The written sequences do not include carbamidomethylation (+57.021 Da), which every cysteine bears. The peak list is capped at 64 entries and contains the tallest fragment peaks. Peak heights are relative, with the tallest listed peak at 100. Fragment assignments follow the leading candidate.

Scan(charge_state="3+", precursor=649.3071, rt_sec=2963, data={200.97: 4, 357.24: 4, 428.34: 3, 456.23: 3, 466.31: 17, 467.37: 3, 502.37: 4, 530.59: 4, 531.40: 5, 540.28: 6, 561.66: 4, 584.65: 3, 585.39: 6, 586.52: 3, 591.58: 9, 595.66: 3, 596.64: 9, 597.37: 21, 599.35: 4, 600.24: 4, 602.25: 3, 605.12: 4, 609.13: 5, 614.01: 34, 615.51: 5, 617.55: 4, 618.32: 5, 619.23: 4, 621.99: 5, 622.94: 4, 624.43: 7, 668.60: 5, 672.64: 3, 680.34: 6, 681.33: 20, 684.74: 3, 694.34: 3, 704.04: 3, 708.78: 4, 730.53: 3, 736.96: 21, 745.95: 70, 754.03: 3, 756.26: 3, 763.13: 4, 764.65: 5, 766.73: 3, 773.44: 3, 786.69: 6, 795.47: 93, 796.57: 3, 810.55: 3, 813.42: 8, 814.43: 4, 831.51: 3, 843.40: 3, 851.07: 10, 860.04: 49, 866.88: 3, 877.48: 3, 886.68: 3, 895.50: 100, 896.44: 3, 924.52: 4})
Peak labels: y(4) 502.37, y(7) +CDF 924.52, y(8)++ +H 531.40, y(12)++ 745.95, y(13)++ +V 795.47, y(14)++ +E 860.04, y(15)++ +A 895.50, y(15)+++ 597.37, b(4) 357.24, b(5) +V 456.23, b(6) +E 585.39, b(8) +NG 756.26, y(12)-H2O++ 736.96, y(14)-H2O++ 851.07, b(11)++ or y(15)-H2O+++ 591.58, y(11)++ or b(7)-H2O 681.33
Top hit: GVAEVENGEHCDFTILR
Est. probability: 98%
Mods: only the fixed ones
Molecular formula: C82H128N24O29S
Error: -0.3 ppm
Share of listed intensity explained: 64%
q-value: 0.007
Precursor neutral mass: 1944.899 Da

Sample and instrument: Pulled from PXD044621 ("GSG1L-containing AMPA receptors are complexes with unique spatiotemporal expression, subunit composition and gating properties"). The analysed material came from Rattus norvegicus. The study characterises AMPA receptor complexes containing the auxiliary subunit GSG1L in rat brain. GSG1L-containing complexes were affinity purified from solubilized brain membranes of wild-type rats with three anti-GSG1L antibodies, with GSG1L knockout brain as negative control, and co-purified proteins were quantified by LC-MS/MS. Sample details: material: brain membranes; extract: affinity purified protein complexes, in-gel tryptic digest. Proteins were cut into peptides with trypsin. The spectra were recorded on LTQ Orbitrap Elite. Fragment masses are of low resolution, good to about 0.5 m/z.